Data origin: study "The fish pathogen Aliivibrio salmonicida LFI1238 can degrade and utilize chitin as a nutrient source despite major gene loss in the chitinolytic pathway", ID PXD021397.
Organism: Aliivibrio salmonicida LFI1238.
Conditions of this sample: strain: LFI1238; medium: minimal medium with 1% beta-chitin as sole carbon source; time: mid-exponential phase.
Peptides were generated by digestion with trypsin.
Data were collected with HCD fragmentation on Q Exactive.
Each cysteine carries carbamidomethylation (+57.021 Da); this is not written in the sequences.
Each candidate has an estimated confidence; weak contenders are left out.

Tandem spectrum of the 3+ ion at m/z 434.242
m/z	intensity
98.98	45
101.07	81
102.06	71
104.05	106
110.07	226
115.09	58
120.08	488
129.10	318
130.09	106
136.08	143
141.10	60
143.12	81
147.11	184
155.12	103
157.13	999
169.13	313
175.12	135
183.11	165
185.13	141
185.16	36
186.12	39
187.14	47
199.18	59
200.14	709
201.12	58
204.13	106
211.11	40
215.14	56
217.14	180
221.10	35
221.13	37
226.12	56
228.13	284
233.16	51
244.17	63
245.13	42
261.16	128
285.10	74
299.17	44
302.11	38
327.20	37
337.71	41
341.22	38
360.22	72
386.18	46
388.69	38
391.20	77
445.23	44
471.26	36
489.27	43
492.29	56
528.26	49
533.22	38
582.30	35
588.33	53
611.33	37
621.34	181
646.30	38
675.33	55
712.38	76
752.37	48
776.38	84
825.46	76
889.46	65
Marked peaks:
104.05,imm(M)
110.07,imm(H)
120.08,imm(F)
129.10,y1-H2O
130.09,y1-NH3
147.11,y1
157.13,a2
185.13,b2
244.17,y2
299.17,b3
327.20,y3-CH4SO
341.22,internal-INI
386.18,internal-TFH
388.69,y6++
391.20,y3
445.23,y7++
528.26,y4
533.22,internal-TFHM(ox)
611.33,y5-CH4SO
675.33,y5
712.38,y6-CH4SO
776.38,y6
825.46,y7-CH4SO
889.46,y7
Putative IDs:
* AINILTFHM(ox)PK	99%
Molecular formula: C60H97N15O15S
Matched intensity: 47%
Backbone bonds with an ion: 9 of 10
Protein: Isopentenyl-diphosphate delta-isomerase (VSAL_II0593, B6ERL4)
Precursor neutral mass: 1299.704 Da
Order not fixed by the main ion series: A1-I2